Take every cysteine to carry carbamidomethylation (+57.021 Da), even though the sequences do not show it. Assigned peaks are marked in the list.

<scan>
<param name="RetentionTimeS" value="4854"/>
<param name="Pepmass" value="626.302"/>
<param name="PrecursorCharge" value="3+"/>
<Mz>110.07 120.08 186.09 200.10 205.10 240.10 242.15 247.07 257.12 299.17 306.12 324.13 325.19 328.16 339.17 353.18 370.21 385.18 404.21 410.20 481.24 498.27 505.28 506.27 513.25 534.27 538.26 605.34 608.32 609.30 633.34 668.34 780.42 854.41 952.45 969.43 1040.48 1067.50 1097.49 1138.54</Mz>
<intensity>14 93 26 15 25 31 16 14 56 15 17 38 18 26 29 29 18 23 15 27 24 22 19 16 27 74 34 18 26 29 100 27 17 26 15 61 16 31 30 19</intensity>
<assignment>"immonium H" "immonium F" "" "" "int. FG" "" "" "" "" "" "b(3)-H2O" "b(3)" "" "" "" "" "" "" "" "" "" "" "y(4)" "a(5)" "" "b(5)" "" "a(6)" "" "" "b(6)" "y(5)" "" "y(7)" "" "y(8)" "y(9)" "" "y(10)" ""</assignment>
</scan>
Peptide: HGEPIVFGAN(deam)GEYCVVK (99%)
Modifications: deamidation on N10
Chemical formula: C84H125N21O26S
Theoretical neutral mass: 1875.8825 Da
Bonds covered: 9 of 16
Neutral mass: 1875.884 Da
Residues whose order the peaks leave open: H1-E3, P4-I5, G11-E12, C14-K17

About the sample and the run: The specimen is from Mycobacterium tuberculosis H37Rv. The proteins had been digested by trypsin. The peptides were measured on Orbitrap Eclipse.